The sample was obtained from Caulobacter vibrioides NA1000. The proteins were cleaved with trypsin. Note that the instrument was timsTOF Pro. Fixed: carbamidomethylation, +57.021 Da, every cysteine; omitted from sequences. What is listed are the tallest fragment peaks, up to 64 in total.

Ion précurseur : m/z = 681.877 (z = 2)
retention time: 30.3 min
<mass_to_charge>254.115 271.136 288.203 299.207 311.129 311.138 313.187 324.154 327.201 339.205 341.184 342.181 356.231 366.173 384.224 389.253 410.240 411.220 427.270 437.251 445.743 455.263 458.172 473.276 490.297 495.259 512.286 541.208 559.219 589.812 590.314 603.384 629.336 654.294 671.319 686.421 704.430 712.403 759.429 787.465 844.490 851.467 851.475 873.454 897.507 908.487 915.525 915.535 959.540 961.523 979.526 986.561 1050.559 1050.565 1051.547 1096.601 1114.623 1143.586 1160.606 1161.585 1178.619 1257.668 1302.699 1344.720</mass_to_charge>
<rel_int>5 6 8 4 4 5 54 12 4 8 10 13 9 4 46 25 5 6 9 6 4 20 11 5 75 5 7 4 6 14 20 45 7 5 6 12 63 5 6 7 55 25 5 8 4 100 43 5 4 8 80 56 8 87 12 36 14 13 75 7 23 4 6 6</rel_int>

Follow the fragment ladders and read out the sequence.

Precursor at m/z 681.877 and 2+, hence neutral mass 1361.739 Da.

From a start of water plus a proton (19.018), the y ions read from the C-terminal end:
y2 288.203: +269.185 = possibly L/I + R
y3 389.253: +101.050 = T
y4 490.297: +101.044 = T
y5 603.384: +113.087 = L/I
y6 704.430: +101.046 = T
y7 851.467: +147.037 = M(+15.99)
y8 908.487: +57.020 = G
y9 979.526: +71.039 = A
y10 1050.559: +71.033 = A
y11 1178.619: +128.060 = Q
From the last y ion to the whole peptide (MH+): 184.13 = possibly A + L/I

We read the b series from the N-terminus, starting from a proton (1.007):
b(n) 313.187: +312.180 = an unassigned stretch
b(n) 384.224: +71.037 = A
b(n) 455.263: +71.039 = A
b(n) 512.286: +57.023 = G
b(n) 873.454: +361.168 = an unassigned stretch

Result: [184.13 Da]QAAGM[+15.9949]TLTT[269.185 Da], incomplete where a mass is shown. Read L as L or I.

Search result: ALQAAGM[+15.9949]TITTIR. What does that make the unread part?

- AL: calculated 184.121, observed 184.13
- IR: calculated 269.185, observed 269.185
Peptide mass: 1361.734 Da (calculated).

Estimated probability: 99%
Matched peaks: 908.487 y8, 979.526 y9, 1160.606 y11-H2O, 490.297 y4, 704.430 y6, 986.561 y10-CH4SO, 844.490 y8-CH4SO, 313.187 b3, 384.224 b4, 603.384 y5, 915.525 y9-CH4SO, 389.253 y3, 851.467 y7, 1178.619 y11, 455.263 b5, 590.314 y11++ 13C, 589.812 y11++, 1114.623 y11-CH4SO, 686.421 y6-H2O, 356.231 a4, 873.454 b9, 961.523 y9-H2O, 1050.559 y10, 288.203 y2, 1161.585 y11-NH3, 787.465 y7-CH4SO, 512.286 b6, 437.251 b5-H2O, 473.276 y4-NH3, 495.259 b6-NH3, 445.743 y8-H2O++